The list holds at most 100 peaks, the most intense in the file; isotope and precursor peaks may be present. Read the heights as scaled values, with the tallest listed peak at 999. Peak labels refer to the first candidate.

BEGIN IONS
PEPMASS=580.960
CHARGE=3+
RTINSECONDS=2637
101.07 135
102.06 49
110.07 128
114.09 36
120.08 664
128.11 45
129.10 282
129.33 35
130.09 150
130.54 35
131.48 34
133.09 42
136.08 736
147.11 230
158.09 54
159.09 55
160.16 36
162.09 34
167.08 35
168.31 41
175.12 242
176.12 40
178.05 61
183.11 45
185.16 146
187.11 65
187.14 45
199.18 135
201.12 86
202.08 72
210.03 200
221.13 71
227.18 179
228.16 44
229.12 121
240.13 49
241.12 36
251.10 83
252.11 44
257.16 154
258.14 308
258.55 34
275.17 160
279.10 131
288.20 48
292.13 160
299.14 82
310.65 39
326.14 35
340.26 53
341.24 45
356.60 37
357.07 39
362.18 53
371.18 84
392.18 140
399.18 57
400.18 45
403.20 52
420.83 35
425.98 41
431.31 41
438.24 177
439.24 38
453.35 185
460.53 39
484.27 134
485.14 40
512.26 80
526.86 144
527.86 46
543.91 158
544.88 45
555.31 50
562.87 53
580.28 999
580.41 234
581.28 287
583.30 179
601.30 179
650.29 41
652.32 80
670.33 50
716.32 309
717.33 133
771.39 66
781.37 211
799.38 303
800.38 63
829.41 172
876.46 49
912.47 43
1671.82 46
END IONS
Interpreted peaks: 147.11 is y1 +K; 275.17 is y2 +Q; 438.24 is y3 +Y; 601.30 is y4 +Y; 716.32 is y5 +D; 829.41 is y6 +L; 399.18 is b4; 512.26 is b5 +L; 583.30 is b6 +A; 670.33 is b7 +S; 799.38 is b8 +E; 912.47 is b9 +I; 652.32 is b12++ +LDY; 129.10 is y1-H2O; 130.09 is y1-NH3; 257.16 is y2-H2O; 258.14 is y2-NH3; 781.37 is b8-H2O; 371.18 is a4; 484.27 is a5; 555.31 is a6; 771.39 is a8; 199.18 is int. IL-CO; 201.12 is int. LD-CO; 227.18 is int. IL; 229.12 is int. LD; 251.10 is int. DY-CO; 252.11 is int. GGH; 279.10 is int. DY; 292.13 is int. YQ; 392.18 is int. LDY; 101.07 is immonium Q; 102.06 is immonium E; 110.07 is immonium H; 120.08 is immonium F; 136.08 is immonium Y; 439.24 is y3 13C; 717.33 is y5 13C; 800.38 is b8 13C
Leading candidate: FGGHLASEILDYYQK
Certainty: 0.99
Modified residues: none
Theoretical neutral mass: 1739.8519 Da
Matched intensity: 58%
Protein: Cilia- and flagella-associated protein 43 (CFAP43, Q8NDM7)
Residues: 716-730
Species: Homo sapiens
Neutral mass: 1739.858 Da
Stretches of unproven order: F1-H4

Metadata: Organism of origin: Homo sapiens. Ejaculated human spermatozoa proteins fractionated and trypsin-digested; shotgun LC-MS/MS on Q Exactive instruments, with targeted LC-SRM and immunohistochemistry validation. Sample conditions: material: ejaculated spermatozoa. Digestion of the proteins employed trypsin. Method used for fragmentation: HCD.